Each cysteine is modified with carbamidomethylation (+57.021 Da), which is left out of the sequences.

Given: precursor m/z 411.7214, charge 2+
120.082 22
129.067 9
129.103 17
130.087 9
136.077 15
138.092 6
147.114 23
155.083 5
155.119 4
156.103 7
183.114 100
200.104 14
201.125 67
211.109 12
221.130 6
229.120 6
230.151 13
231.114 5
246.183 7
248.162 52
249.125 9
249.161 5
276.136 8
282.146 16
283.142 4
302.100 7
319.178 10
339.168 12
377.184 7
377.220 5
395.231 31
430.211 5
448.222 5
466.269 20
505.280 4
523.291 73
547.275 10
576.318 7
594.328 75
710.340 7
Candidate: EVAGAFTK
Match probability: 99%
Calculated monoisotopic mass: 821.4283 Da
Mass error: -0.1 ppm
Matched intensity: 73%
Bond coverage: 6 of 7
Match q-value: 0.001
Order not fixed by the main ion series: E1-V2
Fragment matches:
  147.114 y(1)
  248.162 y(2)
  395.231 y(3)
  466.269 y(4)
  523.291 y(5)
  594.328 y(6)
  229.120 b(2)
  129.103 y(1)-H2O
  130.087 y(1)-NH3
  230.151 y(2)-H2O
  377.220 y(3)-H2O
  505.280 y(5)-H2O
  576.318 y(6)-H2O
  211.109 b(2)-H2O
  282.146 b(3)-H2O
  339.168 b(4)-H2O
  201.125 a(2)
  129.067 AG internal
  200.104 AGA internal
  221.130 FT-CO internal
  231.114 FT-H2O internal
  249.125 FT internal
  276.136 GAF internal
  377.184 GAFT internal
  120.082 immonium F

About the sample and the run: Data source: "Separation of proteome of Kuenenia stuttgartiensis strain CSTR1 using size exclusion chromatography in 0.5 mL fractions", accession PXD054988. The sample was prepared from Candidatus Kuenenia stuttgartensis. Cell extract of the anammox bacterium Kuenenia stuttgartiensis strain CSTR1 was separated by size exclusion chromatography into 0.5 mL fractions. Each fraction and the crude extract were analysed by shotgun proteomics to map protein elution profiles. Conditions of this sample: run type: fraction series; strain: CSTR1; material: cell extract; extract: size exclusion fraction F17 (0.5 mL); fraction: F17. Protein cleavage by trypsin. Instrument: Orbitrap Fusion, HCD.